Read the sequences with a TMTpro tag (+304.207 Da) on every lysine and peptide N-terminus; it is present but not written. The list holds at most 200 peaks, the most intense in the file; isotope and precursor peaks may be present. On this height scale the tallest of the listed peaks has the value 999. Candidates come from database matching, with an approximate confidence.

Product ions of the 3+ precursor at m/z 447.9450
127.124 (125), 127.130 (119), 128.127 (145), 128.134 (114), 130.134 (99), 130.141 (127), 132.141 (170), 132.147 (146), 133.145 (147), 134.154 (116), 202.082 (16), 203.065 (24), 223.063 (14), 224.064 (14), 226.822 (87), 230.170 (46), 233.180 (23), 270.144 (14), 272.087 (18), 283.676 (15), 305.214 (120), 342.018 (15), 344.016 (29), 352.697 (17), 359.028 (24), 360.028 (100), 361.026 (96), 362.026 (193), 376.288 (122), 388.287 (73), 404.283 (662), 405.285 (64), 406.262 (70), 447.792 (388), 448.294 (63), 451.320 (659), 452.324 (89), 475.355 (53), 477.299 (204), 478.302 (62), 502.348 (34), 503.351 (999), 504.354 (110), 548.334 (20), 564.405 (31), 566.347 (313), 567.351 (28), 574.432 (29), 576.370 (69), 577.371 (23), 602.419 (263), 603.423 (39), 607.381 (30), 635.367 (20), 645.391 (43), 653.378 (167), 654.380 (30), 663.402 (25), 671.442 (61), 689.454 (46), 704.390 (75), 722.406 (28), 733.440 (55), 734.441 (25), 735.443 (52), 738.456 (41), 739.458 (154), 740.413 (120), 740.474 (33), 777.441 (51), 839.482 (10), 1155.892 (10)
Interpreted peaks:
451.320 y(1) +K
566.347 y(2) +D
283.676 y(2)(2+)
653.378 y(3) +S
740.413 y(4) +S
839.482 y(5) +V
404.283 b(1) +V
503.351 b(2) +V
602.419 b(3) +V
689.454 b(4) +S
548.334 y(2)-H2O
635.367 y(3)-H2O
722.406 y(4)-H2O
671.442 b(4)-H2O
376.288 a(1)
475.355 a(2)
203.065 int(SD)
305.214 tag ion
127.124 tag reporter
127.130 tag reporter
128.127 tag reporter
128.134 tag reporter
130.134 tag reporter
130.141 tag reporter
132.141 tag reporter
132.147 tag reporter
133.145 tag reporter
134.154 tag reporter
405.285 b(1) 13C
452.324 y(1) 13C
504.354 b(2) 13C
567.351 y(2) 13C
603.423 b(3) 13C
654.380 y(3) 13C
Peptide: VVVSSDK (99%)
Modified residues: only the fixed ones
Intensity explained: 70%
Backbone bonds with an ion: 6 of 6
Measured neutral mass: 1340.813 Da
Stretches of unproven order: none

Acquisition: The sample analysed here came from Bdellovibrio bacteriovorus HD100. Conditions of this sample: strain: HD100 and K-12 MG1655; material: cell pellet; genotype: wild type; medium: Ca/HEPES buffer. Protease used: trypsin. Note that the instrument was Orbitrap Fusion Lumos.